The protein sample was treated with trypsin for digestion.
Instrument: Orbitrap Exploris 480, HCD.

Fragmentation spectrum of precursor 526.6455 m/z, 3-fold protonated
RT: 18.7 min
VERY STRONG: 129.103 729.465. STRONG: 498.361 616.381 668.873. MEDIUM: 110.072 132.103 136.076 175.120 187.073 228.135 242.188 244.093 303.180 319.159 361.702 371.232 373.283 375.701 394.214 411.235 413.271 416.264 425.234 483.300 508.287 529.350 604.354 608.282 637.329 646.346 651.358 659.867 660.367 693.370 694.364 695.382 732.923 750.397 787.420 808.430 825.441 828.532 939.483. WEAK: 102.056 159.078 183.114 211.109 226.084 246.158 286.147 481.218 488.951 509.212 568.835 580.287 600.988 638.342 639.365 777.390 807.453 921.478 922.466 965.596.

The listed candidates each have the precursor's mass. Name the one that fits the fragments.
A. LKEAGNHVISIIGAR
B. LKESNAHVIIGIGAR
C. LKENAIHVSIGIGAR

It's A: LKEAGNHVISIIGAR. Matched b and y ions: 19 for A, 9 for B and 9 for C.

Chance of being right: 0.99
Annotation: 175.12 [y1], 246.16 [y2], 303.18 [y3], 416.26 [y4], 529.35 [y5], 616.38 [y6], 729.47 [y7], 828.53 [y8], 965.60 [y9], 483.30 [y9²⁺], 568.84 [y11²⁺], 604.35 [y12²⁺], 668.87 [y13²⁺], 732.92 [y14²⁺], 488.95 [y14³⁺], 242.19 [b2], 371.23 [b3], 750.40 [b7], 375.70 [b7²⁺], 425.23 [b8²⁺], 659.87 [y13-H2O²⁺], 660.37 [y13-NH3²⁺], 102.06 [imm E], 110.07 [imm H]